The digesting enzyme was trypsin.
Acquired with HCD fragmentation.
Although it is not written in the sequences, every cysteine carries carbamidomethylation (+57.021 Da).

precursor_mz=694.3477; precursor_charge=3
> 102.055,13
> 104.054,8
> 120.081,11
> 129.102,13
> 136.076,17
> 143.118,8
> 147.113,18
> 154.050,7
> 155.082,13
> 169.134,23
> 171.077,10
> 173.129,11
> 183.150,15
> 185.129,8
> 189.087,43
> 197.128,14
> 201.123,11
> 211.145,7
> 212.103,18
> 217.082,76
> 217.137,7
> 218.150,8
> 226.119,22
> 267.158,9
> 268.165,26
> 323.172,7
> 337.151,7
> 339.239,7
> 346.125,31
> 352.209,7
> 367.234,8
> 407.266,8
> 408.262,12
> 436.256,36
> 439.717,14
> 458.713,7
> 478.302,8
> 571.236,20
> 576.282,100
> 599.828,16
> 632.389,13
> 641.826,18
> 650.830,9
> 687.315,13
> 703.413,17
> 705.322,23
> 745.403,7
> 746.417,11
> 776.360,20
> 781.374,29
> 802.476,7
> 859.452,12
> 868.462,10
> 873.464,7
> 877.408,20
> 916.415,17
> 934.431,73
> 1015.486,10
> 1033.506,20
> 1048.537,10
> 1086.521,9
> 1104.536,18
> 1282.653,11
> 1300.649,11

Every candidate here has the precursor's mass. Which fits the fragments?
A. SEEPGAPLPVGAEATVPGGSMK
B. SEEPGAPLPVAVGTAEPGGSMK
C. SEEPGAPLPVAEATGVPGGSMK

Selected: B, SEEPGAPLPVAVGTAEPGGSMK.

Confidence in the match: 99%
Fragment assignments: 102.055 = immonium E | 104.054 = immonium M | 129.102 = y1-H2O | 147.113 = y1 | 155.082 = PG internal | 169.134 = PV-CO internal | 183.150 = PL-CO internal | 189.087 = a2 | 197.128 = PV internal | 211.145 = PL internal | 212.103 = PGG internal | 217.082 = b2 | 226.119 = PGA internal | 268.165 = PVA internal | 323.172 = PGAP internal | 346.125 = b3 | 367.234 = PVAV internal | 407.266 = PLPV internal | 436.256 = PGAPL internal | 458.713 = y10-H2O(2+) | 478.302 = PLPVA internal | 571.236 = b6 | 576.282 = y6 | 641.826 = y14-H2O(2+) | 650.830 = y14(2+) | 687.315 = y7-H2O | 705.322 = y7 | 776.360 = y8 | 781.374 = b8 | 859.452 = y19-H2O(2+) | 868.462 = y19(2+) | 877.408 = y9 | 916.415 = y10-H2O | 934.431 = y10 | 1015.486 = y11-H2O | 1033.506 = y11 | 1048.537 = b11 | 1086.521 = y12-H2O | 1104.536 = y12 | 1282.653 = y14-H2O | 1300.649 = y14